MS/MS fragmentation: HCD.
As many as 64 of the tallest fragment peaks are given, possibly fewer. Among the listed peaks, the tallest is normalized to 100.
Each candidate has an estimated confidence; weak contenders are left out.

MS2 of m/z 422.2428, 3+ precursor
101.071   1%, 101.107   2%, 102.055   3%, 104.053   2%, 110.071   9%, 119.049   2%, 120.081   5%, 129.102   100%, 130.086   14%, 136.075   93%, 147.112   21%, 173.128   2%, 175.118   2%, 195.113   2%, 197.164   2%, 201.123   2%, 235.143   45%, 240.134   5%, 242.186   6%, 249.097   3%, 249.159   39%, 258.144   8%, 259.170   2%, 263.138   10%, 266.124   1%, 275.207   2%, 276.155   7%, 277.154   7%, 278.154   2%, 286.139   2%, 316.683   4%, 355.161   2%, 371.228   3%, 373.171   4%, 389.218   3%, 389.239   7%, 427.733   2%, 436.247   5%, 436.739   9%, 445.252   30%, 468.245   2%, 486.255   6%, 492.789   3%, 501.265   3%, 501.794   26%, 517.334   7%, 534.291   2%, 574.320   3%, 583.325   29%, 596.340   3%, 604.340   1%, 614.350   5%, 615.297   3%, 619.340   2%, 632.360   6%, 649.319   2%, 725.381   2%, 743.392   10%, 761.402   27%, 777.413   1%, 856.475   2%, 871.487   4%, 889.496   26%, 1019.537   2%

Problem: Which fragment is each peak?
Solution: y1 +K 147.112, y2 +E 276.155, y3 +L 389.239, y4 +K 517.334, y4++ 259.170, y5 +D 632.360, y5++ 316.683, y6 +E 761.402, y7 +K 889.496, y7++ 445.252, y8++ +I 501.794, y9++ +Y 583.325, y9+++ 389.218, b2 +VY 263.138, y1-H2O 129.102, y1-NH3 130.086, y2-H2O 258.144, y3-H2O 371.228, y5-H2O 614.350, y6-H2O 743.392, y7-H2O 871.487, y7-H2O++ 436.247, y7-NH3++ 436.739, y8-H2O++ 492.789, y9-H2O++ 574.320, a2 235.143, internal IK 242.186, internal YI-CO 249.159, internal YI 277.154, internal KED-H2O 355.161, internal KED 373.171, internal IKED 486.255, internal KEDK 501.265, internal YIKE 534.291, K immonium 101.107, E immonium 102.055, Y immonium 136.075

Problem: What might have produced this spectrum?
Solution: VYIKEDKLEK
Estimated confidence: 0.99